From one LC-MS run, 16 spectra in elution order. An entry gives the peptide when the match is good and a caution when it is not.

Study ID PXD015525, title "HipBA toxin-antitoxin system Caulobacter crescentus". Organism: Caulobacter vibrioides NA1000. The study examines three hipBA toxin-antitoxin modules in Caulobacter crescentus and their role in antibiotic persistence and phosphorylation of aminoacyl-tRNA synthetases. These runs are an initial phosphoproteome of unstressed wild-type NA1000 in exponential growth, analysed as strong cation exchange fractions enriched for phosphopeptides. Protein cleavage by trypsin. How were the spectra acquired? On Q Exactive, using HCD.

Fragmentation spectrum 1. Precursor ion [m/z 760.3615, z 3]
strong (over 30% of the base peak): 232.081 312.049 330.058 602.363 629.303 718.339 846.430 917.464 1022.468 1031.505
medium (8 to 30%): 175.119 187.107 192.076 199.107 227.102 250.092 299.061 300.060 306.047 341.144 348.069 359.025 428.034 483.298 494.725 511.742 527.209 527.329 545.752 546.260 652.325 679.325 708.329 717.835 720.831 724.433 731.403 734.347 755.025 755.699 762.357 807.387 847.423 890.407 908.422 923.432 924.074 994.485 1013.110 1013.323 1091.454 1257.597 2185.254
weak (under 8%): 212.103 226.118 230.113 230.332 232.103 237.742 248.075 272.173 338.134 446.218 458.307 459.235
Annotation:
602.363  y5
731.403  y6
846.430  y7
917.464  y8
459.235  y8++
1031.505  y9
1257.597  y11
629.303  y11++
679.325  b5
807.387  b7
908.422  b8
1022.468  b9
511.742  b9++
527.329  y4-H2O
718.339  b6-H2O
890.407  b8-H2O
708.329  b13-H2O++
199.107  int(PE-CO)
212.103  int(NP)
227.102  int(PE)
230.113  int(GAT)
341.144  int(NPE)
527.209  int(PENAD)
Suggested sequence: YREVMGATNPENADEGTIRK[Formyl]
Estimated probability: 30%
Could also be: YREVMGATNPENADEGT[Formyl]IRK, probability 5%

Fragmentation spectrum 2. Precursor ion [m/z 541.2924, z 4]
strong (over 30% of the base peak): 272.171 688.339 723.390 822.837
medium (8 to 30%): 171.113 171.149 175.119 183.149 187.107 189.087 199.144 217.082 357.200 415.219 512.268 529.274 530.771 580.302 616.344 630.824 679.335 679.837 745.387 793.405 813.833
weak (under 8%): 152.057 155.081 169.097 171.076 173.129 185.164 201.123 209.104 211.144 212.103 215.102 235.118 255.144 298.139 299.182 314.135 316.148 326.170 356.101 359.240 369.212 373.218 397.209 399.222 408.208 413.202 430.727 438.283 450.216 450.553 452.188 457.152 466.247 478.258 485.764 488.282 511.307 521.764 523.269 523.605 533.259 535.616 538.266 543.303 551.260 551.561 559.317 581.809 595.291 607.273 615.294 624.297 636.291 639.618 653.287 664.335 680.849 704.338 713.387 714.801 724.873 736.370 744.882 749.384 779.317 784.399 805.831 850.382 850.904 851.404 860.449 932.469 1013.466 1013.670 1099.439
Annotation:
175.119  y1
359.240  y3
488.282  y4
559.317  y5
616.344  y6
713.387  y7
357.200  y7++
452.188  b5
551.260  b6
664.335  b7
680.849  b14++
Suggested sequence: AAGHDVIVTREPGGSPGAEAIR via the M+2 peak
Estimated probability: 90%
Calculated monoisotopic mass: 2159.1083 Da | Protein match: Thymidylate kinase (tmk, Q9RQJ9) | Order not fixed by the main ion series: A1-D5, V8-G14, A20-I21

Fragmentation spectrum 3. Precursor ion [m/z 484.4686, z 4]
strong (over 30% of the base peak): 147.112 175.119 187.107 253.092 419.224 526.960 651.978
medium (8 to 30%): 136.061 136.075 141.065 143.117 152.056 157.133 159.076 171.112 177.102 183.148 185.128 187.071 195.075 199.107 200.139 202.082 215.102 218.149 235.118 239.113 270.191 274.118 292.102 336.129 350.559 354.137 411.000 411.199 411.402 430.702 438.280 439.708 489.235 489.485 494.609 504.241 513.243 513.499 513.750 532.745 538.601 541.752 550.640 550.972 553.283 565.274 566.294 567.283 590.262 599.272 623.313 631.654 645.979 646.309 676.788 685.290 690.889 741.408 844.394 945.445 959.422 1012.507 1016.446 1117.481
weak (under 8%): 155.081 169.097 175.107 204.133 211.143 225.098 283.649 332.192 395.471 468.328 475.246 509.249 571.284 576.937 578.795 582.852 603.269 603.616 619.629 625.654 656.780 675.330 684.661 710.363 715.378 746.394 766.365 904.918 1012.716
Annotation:
147.112  y1
218.149  y2
332.192  y3
419.224  y4
566.294  y5
283.649  y5++
623.313  y6
253.092  b2
354.137  b3
439.708  b8++
513.243  b9++
541.752  b10++
599.272  b11++
656.780  b12++
685.290  b13++
200.139  y2-H2O
336.129  b3-H2O
590.262  b5-NH3
430.702  b8-H2O++
504.241  b9-H2O++
532.745  b10-H2O++
225.098  a2
Suggested sequence: DHTPRPSSFGDDGFSNAK
Estimated probability: 90%
Calculated monoisotopic mass: 1933.8555 Da | Mass error: -5.2 ppm | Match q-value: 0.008 | Protein match: DEAD-box RNA helicase-like protein (CCNA_01546, A0A0H3C896) | Order not fixed by the main ion series: D1-H2, P4-S8

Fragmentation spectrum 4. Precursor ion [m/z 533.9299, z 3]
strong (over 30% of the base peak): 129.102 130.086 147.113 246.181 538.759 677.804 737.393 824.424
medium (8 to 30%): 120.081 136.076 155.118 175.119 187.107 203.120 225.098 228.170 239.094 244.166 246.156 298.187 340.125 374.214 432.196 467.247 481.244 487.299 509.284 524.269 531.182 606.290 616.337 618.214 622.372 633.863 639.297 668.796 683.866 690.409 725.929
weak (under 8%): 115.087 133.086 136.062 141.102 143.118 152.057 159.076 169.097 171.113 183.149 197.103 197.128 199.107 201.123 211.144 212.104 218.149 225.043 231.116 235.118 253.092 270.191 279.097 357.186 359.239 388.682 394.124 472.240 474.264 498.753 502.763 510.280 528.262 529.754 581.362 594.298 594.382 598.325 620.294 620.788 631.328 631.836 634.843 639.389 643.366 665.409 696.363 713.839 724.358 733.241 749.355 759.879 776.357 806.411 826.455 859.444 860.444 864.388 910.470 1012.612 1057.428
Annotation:
147.113  y1
246.181  y2
524.269  y4
639.297  y5
776.357  y6
388.682  y6++
432.196  y7++
298.187  b2
509.284  b4
622.372  b5
737.393  b6
824.424  b7
481.244  b8++
538.759  b9++
620.294  b10++
677.804  b11++
129.102  y1-H2O
130.086  y1-NH3
228.170  y2-H2O
806.411  b7-H2O
472.240  b8-H2O++
529.754  b9-H2O++
668.796  b11-H2O++
270.191  a2
197.103  int(SH-CO)
212.104  int(PN)
225.098  int(SH)
253.092  int(HD)
279.097  int(DY)
340.125  int(DSH)
394.124  int(DYD)
531.182  int(HDYD)
136.076  imm(Y)
Suggested sequence: [Formyl]-LRPNIDSHDYDVK
Estimated probability: 85%
Calculated monoisotopic mass: 1598.7689 Da | Mass error: -0.6 ppm | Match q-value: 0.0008 | Protein match: Translation initiation factor IF-3 (infC, B8H312) | Order not fixed by the main ion series: L1-R2, P3-N4

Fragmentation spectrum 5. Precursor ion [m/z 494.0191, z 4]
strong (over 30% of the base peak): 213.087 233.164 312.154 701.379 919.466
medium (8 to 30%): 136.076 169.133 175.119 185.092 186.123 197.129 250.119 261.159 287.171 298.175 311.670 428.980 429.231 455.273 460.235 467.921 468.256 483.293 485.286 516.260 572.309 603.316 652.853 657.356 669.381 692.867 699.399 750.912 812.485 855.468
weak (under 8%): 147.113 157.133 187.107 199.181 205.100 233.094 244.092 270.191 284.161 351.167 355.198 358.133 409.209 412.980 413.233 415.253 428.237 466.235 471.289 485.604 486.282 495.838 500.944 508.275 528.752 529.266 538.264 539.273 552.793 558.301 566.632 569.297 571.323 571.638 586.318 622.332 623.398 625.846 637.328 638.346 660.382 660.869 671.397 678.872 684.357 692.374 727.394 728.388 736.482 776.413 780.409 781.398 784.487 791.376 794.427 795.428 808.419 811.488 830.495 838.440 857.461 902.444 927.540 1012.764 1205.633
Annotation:
147.113  y1
622.332  y5
311.670  y5++
919.466  y8
460.235  y8++
552.793  y10++
1205.633  y11
603.316  y11++
652.853  y12++
701.379  y13++
467.921  y13+++
750.912  y14++
500.944  y14+++
808.419  y15++
571.638  y16+++
428.980  y16++++
261.159  b2
572.309  b5
186.123  y2-H2O
187.107  y2-NH3
902.444  y8-NH3
692.374  y13-H2O++
692.867  y13-NH3++
233.164  a2
287.171  int(TGK)
298.175  int(PVT)
312.154  int(PDV)
355.198  int(PVTG)
409.209  int(PDVP)
483.293  int(PVTGK)
508.275  int(PDVPV)
429.231  y16++++ 13C
468.256  y13+++ 13C
Suggested sequence: IFPDVPVTGKPAEVRM[Dioxidation]GK
Estimated probability: 85%
Calculated monoisotopic mass: 1972.0452 Da | Mass error: +1.1 ppm | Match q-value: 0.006 | Protein match: Large ribosomal subunit protein uL16 (rplP, B8H4E1) | Order not fixed by the main ion series: I1-F2, G9-K10, P11-E13, V14-G17

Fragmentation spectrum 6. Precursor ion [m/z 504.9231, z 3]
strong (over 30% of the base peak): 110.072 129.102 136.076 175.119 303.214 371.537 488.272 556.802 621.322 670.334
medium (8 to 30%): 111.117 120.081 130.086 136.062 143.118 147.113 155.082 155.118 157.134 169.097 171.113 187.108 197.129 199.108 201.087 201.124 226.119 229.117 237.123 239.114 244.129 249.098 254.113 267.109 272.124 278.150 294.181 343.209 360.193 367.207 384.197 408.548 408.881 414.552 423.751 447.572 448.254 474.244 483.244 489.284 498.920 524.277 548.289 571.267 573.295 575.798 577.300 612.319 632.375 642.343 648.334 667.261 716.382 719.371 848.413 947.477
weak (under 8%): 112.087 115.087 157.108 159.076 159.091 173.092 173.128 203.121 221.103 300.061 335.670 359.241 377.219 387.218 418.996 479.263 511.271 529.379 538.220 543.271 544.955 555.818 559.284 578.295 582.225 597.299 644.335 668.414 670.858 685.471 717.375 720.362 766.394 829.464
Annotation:
175.119  y1
343.209  y3
367.207  y6++
423.751  y7++
488.272  y8++
556.802  y9++
621.322  y10++
414.552  y10+++
670.858  y11++
447.572  y11+++
272.124  b3
538.220  b5
157.108  y1-H2O
716.382  y6-NH3
829.464  y7-NH3
479.263  y8-H2O++
548.289  y9-NH3++
612.319  y10-H2O++
254.113  b3-H2O
244.129  a3
498.920  prec-H2O+++
110.072  imm(H)
112.087  imm(R-NH3)
120.081  imm(F)
Suggested sequence: [Formyl]-GSVEHEISFRPAR
Estimated probability: 80%

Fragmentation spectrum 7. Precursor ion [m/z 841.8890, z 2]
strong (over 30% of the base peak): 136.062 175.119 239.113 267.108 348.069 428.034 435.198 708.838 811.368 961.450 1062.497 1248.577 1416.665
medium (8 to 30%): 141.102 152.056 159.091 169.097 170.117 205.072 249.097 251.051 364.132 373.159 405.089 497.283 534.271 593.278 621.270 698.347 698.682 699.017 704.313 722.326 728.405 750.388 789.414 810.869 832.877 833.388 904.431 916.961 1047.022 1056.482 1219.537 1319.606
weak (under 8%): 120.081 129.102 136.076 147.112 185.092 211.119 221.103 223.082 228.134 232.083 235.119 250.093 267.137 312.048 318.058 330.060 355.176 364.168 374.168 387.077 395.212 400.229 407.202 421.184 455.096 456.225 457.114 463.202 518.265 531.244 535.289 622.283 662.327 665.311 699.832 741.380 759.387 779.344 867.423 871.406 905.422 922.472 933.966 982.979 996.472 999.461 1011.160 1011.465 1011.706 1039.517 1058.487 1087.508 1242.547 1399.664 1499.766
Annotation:
175.119  y1
421.184  y3
534.271  y4
662.327  y5
904.431  y8
961.450  y9
1062.497  y10
1248.577  y11
1319.606  y12
1416.665  y13
708.838  y13++
267.108  b2
435.198  b4
621.270  b5
722.326  b6
779.344  b7
699.832  y13-H2O++
249.097  b2-H2O
704.313  b6-H2O
239.113  a2
407.202  a4
593.278  a5
832.877  prec-H2O++
141.102  int(PA-CO)
169.097  int(PA)
235.119  int(HP)
355.176  int(PAW)
456.225  int(PAWT)
159.091  imm(W)
Suggested sequence: [Formyl]-THPAWTGGNAQLMDR
Estimated probability: 85%
Calculated monoisotopic mass: 1681.7631 Da | Mass error: +0.2 ppm | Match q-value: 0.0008 | Protein match: Large ribosomal subunit protein bL31 (rpmE, B8H4M5) | Order not fixed by the main ion series: T1-H2, G8-A10, M13-D14

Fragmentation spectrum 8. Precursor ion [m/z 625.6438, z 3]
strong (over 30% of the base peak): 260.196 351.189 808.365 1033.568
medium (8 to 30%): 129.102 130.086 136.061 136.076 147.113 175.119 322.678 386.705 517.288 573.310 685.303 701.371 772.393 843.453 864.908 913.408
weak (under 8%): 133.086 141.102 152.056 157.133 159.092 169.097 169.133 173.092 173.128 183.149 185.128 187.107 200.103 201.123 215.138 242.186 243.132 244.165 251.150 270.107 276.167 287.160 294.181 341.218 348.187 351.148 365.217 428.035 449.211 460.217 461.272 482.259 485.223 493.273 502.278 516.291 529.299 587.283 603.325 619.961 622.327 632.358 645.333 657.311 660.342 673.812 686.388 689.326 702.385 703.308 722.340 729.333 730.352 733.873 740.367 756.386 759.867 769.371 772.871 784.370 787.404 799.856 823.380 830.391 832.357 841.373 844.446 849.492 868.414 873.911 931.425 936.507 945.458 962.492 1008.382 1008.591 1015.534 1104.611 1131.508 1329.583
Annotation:
147.113  y1
260.196  y2
529.299  y5
485.223  b3
685.303  b5
784.370  b6
913.408  b7
673.812  b11++
722.340  b12++
808.365  b14++
864.908  b15++
129.102  y1-H2O
130.086  y1-NH3
242.186  y2-H2O
1329.583  b11-NH3
799.856  b14-NH3++
657.311  a5
619.961  prec-NH3+++
270.107  int(PGD)
136.076  imm(Y)
159.092  imm(W)
Suggested sequence: [Formyl]-NWRAEVEGGYRPGDLK
Estimated probability: 55%

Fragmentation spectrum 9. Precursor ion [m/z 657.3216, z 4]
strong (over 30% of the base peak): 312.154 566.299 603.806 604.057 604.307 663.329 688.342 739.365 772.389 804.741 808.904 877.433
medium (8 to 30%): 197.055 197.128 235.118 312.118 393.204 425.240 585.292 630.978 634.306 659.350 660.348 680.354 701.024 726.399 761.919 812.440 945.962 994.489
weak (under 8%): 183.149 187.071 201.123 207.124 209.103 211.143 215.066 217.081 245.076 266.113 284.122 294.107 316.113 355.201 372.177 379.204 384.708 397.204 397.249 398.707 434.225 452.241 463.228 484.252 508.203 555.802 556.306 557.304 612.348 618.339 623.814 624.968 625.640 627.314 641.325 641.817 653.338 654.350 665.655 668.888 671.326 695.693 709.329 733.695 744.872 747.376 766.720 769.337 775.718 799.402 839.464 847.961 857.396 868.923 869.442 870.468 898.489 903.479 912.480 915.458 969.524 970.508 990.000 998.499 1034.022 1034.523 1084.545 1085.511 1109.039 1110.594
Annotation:
618.339  y6
747.376  y7
903.479  y8
452.241  y8++
566.299  y10++
623.814  y11++
680.354  y12++
744.872  y13++
808.904  y15++
877.433  y16++
585.292  y16+++
945.962  y17++
630.978  y17+++
994.489  y18++
663.329  y18+++
701.024  y19+++
739.365  y20+++
772.389  y21+++
804.741  y22+++
603.806  y22++++
215.066  b2
312.118  b3
868.923  y16-NH3++
197.055  b2-H2O
294.107  b3-H2O
508.203  b5-H2O
187.071  a2
284.122  a3
183.149  int(LP-CO)
197.128  int(PV)
207.124  int(PH-CO)
209.103  int(HA)
211.143  int(LP)
235.118  int(PH)
312.154  int(PVD)
372.177  int(PHH)
425.240  int(PVDL)
463.228  int(DLPH)
659.350  int(PVDLPH)
604.057  y22++++ 13C
604.307  y22++++ 13C2
Suggested sequence: [Formyl]-DAPVDLPHHAGELDVEREMAGLAR
Estimated probability: 35%

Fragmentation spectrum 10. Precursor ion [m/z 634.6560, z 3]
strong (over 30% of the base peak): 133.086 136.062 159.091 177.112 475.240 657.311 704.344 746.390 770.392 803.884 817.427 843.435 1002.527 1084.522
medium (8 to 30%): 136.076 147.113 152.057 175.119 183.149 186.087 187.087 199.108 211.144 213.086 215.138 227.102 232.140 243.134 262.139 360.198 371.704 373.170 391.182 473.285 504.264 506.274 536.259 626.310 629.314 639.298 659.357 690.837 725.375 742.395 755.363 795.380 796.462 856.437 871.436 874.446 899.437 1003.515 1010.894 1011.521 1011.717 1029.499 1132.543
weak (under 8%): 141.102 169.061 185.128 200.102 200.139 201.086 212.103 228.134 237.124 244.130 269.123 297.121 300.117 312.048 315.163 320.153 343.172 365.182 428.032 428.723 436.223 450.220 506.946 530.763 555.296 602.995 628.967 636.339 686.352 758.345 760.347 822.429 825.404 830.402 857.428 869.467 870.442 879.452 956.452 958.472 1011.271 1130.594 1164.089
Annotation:
147.113  y1
262.139  y2
391.182  y3
504.264  y4
704.344  y6
817.427  y7
1002.527  y9
657.311  b5
770.392  b6
899.437  b7
450.220  b7++
956.452  b8
1084.522  b9
244.130  y2-H2O
373.170  y3-H2O
187.087  y3-H2O++
269.123  b2-NH3
639.298  b5-H2O
320.153  b5-H2O++
626.310  b11-NH3++
690.837  b12-NH3++
629.314  a5
742.395  a6
871.436  a7
159.091  imm(W)
Suggested sequence: ERQGWIEGQIAEIEDK via the M+1 peak
Estimated probability: 99%
Calculated monoisotopic mass: 1899.9327 Da | Protein match: Transcription elongation factor GreA (greA, B8H1V7) | Order not fixed by the main ion series: E1-W5, A11-E12

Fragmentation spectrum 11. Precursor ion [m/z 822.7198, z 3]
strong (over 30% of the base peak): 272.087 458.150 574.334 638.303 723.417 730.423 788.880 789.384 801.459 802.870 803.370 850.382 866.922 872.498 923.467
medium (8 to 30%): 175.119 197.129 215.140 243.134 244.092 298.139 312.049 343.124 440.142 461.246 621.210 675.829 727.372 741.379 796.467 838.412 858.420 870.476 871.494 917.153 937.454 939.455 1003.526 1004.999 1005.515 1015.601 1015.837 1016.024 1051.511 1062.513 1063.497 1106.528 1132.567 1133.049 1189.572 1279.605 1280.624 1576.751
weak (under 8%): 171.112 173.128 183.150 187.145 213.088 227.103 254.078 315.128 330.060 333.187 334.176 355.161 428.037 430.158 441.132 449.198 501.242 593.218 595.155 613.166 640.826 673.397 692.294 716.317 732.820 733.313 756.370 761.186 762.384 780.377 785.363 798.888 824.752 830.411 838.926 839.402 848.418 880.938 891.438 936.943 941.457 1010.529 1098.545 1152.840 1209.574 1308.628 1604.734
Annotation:
501.242  y3
638.303  y4
850.382  y6
675.829  y11++
1576.751  y13
788.880  y13++
838.412  y14++
866.922  y15++
923.467  y16++
1004.999  y17++
1062.513  y18++
272.087  b2
343.124  b3
458.150  b4
621.210  b5
254.078  b2-H2O
440.142  b4-H2O
244.092  a2
315.128  a3
430.158  a4
593.218  a5
298.139  int(PEA)
334.176  int(YIG)
355.161  int(PEAG)
789.384  y13++ 13C
Suggested sequence: [Formyl]-DQADYIGVPEAGPFKPDHYRY
Estimated probability: 85%
Calculated monoisotopic mass: 2465.1288 Da | Mass error: +3.6 ppm | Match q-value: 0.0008 | Protein match: Adenosylhomocysteinase (ahcY, Q9ABH0) | Order not fixed by the main ion series: D1-Q2, P9-E10, A11-K15, P16-D17, Y19-Y21

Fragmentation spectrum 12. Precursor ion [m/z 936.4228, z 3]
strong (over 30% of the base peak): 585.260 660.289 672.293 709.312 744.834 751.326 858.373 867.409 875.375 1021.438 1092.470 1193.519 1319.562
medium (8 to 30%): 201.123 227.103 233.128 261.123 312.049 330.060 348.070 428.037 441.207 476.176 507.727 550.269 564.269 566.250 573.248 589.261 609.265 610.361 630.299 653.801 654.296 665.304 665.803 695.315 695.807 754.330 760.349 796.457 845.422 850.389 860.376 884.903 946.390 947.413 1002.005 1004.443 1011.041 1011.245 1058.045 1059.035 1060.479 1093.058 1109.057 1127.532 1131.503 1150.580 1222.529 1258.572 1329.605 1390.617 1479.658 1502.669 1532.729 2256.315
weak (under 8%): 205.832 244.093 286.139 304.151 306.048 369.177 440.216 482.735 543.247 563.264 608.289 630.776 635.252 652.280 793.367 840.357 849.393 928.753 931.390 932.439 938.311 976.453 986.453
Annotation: none
Suggested sequence: none found

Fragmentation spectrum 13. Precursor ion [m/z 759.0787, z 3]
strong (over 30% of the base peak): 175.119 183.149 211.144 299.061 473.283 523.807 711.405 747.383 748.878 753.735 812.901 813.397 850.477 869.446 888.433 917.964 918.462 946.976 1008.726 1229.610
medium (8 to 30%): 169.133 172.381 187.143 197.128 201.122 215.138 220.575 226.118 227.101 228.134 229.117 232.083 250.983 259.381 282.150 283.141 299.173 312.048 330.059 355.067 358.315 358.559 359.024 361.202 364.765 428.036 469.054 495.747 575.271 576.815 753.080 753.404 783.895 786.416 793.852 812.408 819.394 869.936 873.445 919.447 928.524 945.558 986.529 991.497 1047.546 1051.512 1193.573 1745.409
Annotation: none
Suggested sequence: none found

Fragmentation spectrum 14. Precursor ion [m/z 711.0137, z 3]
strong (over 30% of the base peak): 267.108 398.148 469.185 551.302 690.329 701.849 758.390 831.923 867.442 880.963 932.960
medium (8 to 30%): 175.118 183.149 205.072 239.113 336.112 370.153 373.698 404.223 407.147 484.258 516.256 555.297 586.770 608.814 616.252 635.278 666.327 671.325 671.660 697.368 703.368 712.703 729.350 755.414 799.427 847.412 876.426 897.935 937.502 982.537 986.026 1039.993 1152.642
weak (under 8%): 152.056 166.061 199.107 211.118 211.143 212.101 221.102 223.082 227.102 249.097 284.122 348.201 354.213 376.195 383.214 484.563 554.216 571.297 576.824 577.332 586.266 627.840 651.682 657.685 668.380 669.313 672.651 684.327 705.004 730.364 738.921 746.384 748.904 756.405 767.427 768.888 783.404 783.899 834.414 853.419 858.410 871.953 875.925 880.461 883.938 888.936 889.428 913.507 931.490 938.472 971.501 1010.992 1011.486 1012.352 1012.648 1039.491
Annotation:
175.118  y1
404.223  y4
746.384  y7
373.698  y7++
551.302  y10++
608.814  y11++
666.327  y12++
701.849  y13++
758.390  y14++
831.923  y15++
867.442  y16++
932.960  y17++
267.108  b2
398.148  b3
469.185  b4
616.252  b5
858.410  y8-NH3
249.097  b2-H2O
239.113  a2
370.153  a3
705.004  prec-H2O+++
Suggested sequence: [Formyl]-THMAFLADDLLEGREAGTR
Estimated probability: 80%

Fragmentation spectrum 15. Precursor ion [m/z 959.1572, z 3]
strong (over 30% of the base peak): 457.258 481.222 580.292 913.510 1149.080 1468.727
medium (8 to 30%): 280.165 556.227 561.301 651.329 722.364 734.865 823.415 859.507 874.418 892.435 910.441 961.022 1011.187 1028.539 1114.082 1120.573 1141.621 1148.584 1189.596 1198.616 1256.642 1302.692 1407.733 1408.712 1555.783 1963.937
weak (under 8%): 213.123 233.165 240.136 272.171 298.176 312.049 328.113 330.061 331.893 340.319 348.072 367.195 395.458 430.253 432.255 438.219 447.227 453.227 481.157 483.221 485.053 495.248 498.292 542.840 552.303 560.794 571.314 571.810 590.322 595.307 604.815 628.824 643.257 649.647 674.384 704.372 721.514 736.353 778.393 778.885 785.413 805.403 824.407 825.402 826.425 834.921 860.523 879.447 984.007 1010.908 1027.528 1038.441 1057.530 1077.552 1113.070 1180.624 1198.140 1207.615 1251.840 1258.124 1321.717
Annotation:
432.255  y3
561.301  y4
674.384  y5
913.510  y8
457.258  y8++
1028.539  y9
1141.621  y10
571.314  y10++
1256.642  y11
628.824  y11++
1468.727  y13
734.865  y13++
778.393  y14++
834.921  y15++
1077.552  y20++
1113.070  y21++
1148.584  y22++
213.123  b2
481.222  b4
580.292  b5
651.329  b6
722.364  b7
823.415  b8
910.441  b9
1120.573  b11
560.794  b11++
1207.615  b12
1407.733  b14
704.372  b14++
1258.124  y24-NH3++
805.403  b8-H2O
892.435  b9-H2O
495.248  b10-H2O++
1189.596  b12-H2O
595.307  b12-H2O++
1302.692  b13-H2O
1149.080  b23-H2O++
453.227  a4
240.136  int(PAA)
280.165  int(SPL-H2O)
298.176  int(SPL)
328.113  int(PDD)
498.292  int(PLSLS)
556.227  int(PDDLD)
571.810  y10++ 13C
Suggested sequence: [Formyl]-IAMHVAATSPLSLSPDDLDPAAIEREK
Estimated probability: 85%
Calculated monoisotopic mass: 2874.4433 Da | Mass error: +2.2 ppm | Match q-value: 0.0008 | Protein match: Elongation factor Ts (tsf, B8GWS2) | Order not fixed by the main ion series: I1-A2, M3-H4, P10-L11, P15-D16, P20-A22, R25-K27

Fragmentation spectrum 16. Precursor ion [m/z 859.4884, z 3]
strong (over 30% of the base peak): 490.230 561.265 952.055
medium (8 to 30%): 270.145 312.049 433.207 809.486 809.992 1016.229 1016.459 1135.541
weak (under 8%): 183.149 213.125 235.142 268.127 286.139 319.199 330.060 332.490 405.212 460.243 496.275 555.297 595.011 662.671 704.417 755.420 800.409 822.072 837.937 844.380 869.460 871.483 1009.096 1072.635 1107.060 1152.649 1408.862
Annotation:
319.199  y3
704.417  y14++
809.486  y16++
952.055  y19++
1072.635  y22++
213.125  b2
270.145  b3
433.207  b4
490.230  b5
561.265  b6
405.212  a4
268.127  int(PST-H2O)
286.139  int(PST)
496.275  int(PSTPL)
809.992  y16++ 13C
Suggested sequence: [Formyl]-IAGYGALPSTPLPEVPRAVGGILTAK
Estimated probability: 40%